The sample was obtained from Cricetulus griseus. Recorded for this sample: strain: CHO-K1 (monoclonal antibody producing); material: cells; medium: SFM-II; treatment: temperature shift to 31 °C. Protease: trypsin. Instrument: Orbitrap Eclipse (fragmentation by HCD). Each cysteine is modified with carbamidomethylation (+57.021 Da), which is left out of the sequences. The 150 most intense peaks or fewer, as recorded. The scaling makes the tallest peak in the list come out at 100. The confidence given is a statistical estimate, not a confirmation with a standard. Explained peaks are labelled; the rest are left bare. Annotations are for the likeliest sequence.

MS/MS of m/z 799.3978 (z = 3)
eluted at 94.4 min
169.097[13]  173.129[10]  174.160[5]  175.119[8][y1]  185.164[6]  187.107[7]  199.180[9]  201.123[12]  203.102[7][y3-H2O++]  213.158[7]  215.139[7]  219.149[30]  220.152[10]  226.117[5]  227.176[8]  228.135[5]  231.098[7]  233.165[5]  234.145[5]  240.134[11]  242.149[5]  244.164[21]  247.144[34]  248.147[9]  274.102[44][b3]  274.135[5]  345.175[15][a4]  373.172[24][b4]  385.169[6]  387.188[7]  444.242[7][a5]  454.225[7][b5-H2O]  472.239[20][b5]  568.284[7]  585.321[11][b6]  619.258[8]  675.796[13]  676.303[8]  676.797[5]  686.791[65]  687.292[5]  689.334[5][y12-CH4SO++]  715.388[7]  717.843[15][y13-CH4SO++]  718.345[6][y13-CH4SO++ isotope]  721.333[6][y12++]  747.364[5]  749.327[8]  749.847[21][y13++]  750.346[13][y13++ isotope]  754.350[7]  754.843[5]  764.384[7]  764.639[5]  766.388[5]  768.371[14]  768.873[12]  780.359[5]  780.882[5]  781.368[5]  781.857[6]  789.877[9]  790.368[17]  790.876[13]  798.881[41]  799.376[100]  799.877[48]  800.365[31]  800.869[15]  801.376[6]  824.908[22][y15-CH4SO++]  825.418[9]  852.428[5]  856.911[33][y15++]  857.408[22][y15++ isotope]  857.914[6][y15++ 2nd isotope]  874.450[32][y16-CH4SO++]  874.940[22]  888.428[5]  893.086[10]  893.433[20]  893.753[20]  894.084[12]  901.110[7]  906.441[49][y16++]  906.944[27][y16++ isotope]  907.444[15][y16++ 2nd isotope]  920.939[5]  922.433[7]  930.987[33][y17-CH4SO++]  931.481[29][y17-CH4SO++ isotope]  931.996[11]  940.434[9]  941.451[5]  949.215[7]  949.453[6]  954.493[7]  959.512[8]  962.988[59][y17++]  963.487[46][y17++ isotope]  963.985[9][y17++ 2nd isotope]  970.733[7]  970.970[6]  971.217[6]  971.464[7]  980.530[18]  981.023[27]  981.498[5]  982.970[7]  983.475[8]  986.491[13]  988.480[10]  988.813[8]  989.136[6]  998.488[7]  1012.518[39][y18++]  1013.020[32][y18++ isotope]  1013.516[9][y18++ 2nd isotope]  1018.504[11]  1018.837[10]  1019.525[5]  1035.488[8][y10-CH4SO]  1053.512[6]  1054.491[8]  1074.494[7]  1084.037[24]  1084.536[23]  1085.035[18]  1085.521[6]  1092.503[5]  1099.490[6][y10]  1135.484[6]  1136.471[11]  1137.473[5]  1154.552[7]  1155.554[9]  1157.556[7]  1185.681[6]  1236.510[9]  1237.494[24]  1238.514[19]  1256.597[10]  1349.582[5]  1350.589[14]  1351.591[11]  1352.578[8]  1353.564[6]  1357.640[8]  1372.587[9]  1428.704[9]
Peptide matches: {"TGDVVIVLTGWRPGSGYTNTM(ox)R": 0.90}
Elemental formula: C104H166N30O33S | Theoretical neutral mass: 2395.1954 Da | Mass error: -9.9 ppm | Backbone bonds with an ion: 9 of 21 | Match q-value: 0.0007 | Measured neutral mass: 2395.172 Da